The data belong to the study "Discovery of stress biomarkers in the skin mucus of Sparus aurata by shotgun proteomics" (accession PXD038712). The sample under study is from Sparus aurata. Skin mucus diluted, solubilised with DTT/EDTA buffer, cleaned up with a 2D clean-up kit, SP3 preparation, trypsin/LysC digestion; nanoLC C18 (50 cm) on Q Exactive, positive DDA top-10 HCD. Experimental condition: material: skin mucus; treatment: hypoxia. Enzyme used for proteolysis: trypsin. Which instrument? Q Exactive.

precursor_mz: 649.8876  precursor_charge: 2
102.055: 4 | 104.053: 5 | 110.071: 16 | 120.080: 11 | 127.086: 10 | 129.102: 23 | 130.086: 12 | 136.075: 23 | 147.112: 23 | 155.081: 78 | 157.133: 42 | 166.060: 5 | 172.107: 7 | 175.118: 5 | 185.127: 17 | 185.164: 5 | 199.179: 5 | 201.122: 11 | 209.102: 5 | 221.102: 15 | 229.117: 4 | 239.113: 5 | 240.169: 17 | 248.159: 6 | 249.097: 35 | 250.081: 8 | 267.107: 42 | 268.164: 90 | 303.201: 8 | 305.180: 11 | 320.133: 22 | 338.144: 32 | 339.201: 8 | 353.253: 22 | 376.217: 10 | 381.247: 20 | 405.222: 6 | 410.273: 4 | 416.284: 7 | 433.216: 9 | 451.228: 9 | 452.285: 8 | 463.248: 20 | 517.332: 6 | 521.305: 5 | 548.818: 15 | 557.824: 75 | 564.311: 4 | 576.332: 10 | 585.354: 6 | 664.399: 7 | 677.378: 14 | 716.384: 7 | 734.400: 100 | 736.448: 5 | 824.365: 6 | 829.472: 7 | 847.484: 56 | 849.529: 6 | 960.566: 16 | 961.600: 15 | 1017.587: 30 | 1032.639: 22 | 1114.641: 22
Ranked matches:
* ALPGLLGTLSAGTK - almost certain
Modifications: none | Molecular formula: C58H103N15O18 | Precursor mass error: +0.1 ppm | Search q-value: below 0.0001 | Protein: Plakophilin 1b (PKP1, A0A671YUV4) | Order not fixed by the main ion series: A1-L2
Ions assigned:
* 147.112 = y1
* 248.159 = y2
* 305.180 = y3
* 376.217 = y4
* 463.248 = y5
* 576.332 = y6
* 677.378 = y7
* 734.400 = y8
* 847.484 = y9
* 960.566 = y10
* 1017.587 = y11
* 1114.641 = y12
* 557.824 = y12 2+
* 185.127 = b2
* 339.201 = b4
* 452.285 = b5
* 129.102 = y1-H2O
* 130.086 = y1-NH3
* 716.384 = y8-H2O
* 829.472 = y9-H2O
* 548.818 = y12-H2O 2+
* 157.133 = a2
* 127.086 = PG-CO internal
* 155.081 = PG internal
* 201.122 = LS internal
* 268.164 = LPG internal
* 381.247 = LPGL internal